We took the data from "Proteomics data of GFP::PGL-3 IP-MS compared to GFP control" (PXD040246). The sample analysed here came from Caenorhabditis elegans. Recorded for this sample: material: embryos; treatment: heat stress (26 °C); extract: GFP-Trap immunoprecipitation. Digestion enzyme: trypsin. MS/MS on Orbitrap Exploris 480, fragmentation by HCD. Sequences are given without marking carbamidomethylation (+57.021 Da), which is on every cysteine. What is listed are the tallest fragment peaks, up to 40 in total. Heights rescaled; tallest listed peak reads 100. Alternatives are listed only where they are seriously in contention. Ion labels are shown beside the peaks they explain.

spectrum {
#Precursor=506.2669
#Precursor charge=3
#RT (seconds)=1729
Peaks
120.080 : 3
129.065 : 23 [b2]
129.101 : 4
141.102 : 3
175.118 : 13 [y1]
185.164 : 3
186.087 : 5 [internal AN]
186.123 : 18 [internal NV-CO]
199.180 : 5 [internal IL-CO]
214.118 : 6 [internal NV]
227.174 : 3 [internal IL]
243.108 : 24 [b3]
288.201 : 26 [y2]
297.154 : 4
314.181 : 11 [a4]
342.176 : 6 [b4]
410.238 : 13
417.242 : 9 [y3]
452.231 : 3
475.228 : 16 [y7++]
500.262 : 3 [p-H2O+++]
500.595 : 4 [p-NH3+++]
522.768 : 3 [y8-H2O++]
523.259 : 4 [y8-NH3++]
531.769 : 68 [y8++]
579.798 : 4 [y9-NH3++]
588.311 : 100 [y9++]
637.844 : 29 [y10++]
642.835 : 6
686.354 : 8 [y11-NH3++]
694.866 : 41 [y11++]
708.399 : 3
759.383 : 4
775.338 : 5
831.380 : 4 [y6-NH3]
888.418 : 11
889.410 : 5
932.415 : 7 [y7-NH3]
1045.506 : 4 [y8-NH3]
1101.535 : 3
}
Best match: GANVILTCRDEIR - confident, 99%
Mods: only the fixed ones
Formula: C62H109N21O21S
Calculated mass: 1515.7828 Da
Precursor error: -2.6 ppm
Backbone bonds with an ion: 8 of 12
Source protein: Retinol dehydrogenase 12-like (dhs-1, P91013)
Protein's organism: Caenorhabditis elegans
Neutral mass: 1515.779 Da